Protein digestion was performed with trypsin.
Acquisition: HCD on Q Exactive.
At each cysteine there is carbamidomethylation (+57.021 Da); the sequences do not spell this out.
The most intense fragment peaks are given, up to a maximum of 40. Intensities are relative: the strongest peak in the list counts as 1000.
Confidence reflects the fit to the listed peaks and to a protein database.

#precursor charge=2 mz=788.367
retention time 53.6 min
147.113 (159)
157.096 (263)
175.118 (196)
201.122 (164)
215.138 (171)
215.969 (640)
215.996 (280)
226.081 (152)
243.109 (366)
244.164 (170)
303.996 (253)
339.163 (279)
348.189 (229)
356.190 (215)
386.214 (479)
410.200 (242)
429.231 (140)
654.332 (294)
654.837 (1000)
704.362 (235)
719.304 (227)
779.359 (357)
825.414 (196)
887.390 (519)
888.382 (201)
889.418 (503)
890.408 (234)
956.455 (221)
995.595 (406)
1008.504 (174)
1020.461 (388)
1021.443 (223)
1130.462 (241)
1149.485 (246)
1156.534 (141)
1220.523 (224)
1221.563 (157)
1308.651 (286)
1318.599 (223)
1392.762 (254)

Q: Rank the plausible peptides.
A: QNLAEMGLAM[Oxidation]DPNR, probability 99%

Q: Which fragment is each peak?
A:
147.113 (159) ?
157.096 (263) ?
175.118 (196) y1
201.122 (164) ?
215.138 (171) ?
215.969 (640) ?
215.996 (280) ?
226.081 (152) b2-NH3
243.109 (366) b2
244.164 (170) ?
303.996 (253) ?
339.163 (279) b3-NH3
348.189 (229) ?
356.190 (215) b3
386.214 (479) y3
410.200 (242) b4-NH3
429.231 (140) ?
654.332 (294) ?
654.837 (1000) ?
704.362 (235) ?
719.304 (227) y6
779.359 (357) precursor-H2O++
825.414 (196) y8-CH4SO
887.390 (519) ?
888.382 (201) ?
889.418 (503) y8
890.408 (234) ?
956.455 (221) y9-CH4SO
995.595 (406) ?
1008.504 (174) ?
1020.461 (388) y9
1021.443 (223) ?
1130.462 (241) ?
1149.485 (246) y10
1156.534 (141) y11-CH4SO
1220.523 (224) y11
1221.563 (157) ?
1308.651 (286) ?
1318.599 (223) ?
1392.762 (254) ?

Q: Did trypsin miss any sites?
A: Missed sites: 0.

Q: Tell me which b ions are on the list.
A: b2 and b3.

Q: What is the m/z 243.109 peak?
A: m/z 243.109 corresponds to b2, i.e. the first 2 residues (QN), charge 1+.

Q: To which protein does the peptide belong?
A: Nucleolar protein 16 (NOP16, Q5E996), residues 51 to 64.